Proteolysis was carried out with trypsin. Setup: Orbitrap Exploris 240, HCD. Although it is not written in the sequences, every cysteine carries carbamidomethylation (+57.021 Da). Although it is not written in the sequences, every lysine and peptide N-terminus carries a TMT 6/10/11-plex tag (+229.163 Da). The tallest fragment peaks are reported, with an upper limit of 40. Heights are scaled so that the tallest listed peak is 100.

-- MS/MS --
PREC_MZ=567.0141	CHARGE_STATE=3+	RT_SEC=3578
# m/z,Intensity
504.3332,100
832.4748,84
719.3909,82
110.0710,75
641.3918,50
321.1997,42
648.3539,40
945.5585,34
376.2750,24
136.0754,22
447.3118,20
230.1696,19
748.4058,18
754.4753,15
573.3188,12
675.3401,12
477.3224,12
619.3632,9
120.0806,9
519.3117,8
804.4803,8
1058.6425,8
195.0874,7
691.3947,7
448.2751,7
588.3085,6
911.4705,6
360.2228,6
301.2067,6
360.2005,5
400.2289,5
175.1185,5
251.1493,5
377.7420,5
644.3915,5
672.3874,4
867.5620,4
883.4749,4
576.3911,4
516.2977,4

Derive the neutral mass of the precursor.
The expression (m/z − 1.00728) × 3 evaluates to 1698.020 Da.

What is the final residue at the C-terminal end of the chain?
K, lysine.

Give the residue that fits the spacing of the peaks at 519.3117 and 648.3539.
With a residue mass of 129.0426, glutamate (E) matches the gap of 129.0422.

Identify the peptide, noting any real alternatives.
AFAEALLLHGAK, 0.99

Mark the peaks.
[(110.07, "imm. H"), (120.08, "imm. F"), (195.09, "internal HG"), (230.17, "cleaved tag"), (251.15, "internal LH"), (301.21, "b1"), (321.20, "y4^2+"), (376.28, "y1"), (377.74, "y5^2+"), (447.31, "y2"), (448.28, "b2"), (504.33, "y3"), (519.31, "b3"), (641.39, "y4"), (648.35, "b4"), (691.39, "a5"), (719.39, "b5"), (754.48, "y5"), (804.48, "a6"), (832.47, "b6"), (867.56, "y6"), (945.56, "b7"), (1058.64, "b8")]